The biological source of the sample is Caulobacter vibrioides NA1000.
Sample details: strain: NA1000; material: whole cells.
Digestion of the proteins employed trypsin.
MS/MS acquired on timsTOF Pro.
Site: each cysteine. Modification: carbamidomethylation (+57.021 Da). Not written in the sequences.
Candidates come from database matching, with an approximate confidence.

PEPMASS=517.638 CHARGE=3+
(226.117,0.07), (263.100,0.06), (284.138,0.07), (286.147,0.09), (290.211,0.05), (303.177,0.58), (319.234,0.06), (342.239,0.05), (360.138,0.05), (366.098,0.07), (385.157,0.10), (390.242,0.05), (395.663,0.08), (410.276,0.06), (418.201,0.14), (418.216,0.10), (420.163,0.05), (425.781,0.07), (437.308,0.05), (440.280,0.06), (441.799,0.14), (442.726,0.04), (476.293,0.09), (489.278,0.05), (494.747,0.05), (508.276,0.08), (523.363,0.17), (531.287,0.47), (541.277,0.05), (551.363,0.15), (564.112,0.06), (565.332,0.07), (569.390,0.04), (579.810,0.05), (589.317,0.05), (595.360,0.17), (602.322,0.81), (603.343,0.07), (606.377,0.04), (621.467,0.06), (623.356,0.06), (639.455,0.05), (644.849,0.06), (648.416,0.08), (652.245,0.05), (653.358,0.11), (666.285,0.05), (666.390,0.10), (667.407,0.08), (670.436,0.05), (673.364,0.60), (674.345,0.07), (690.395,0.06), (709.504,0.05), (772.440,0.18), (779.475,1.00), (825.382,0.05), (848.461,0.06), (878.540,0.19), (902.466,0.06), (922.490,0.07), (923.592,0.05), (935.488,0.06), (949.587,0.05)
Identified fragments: {"y2+": 303.18, "y3+": 418.20, "y4+": 531.29, "y5+": 602.32, "y6+": 673.36, "y7+": 772.44, "b5+": 551.36, "b7+": 779.48, "b7++": 390.24, "b8+": 878.54, "b9+": 949.59, "y2-NH3+": 286.15}
Call: LARPLLDVAAIDQR - secure
Mods: none
Chemical formula: C68H119N21O20
Theoretical neutral mass: 1549.8940 Da
Explained intensity: 55%
Bonds covered: 7 of 13
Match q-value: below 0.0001
Source protein: DNA mismatch repair protein MutS (mutS, Q9AC54)
Position in protein: 327-340
Protein's organism: Caulobacter vibrioides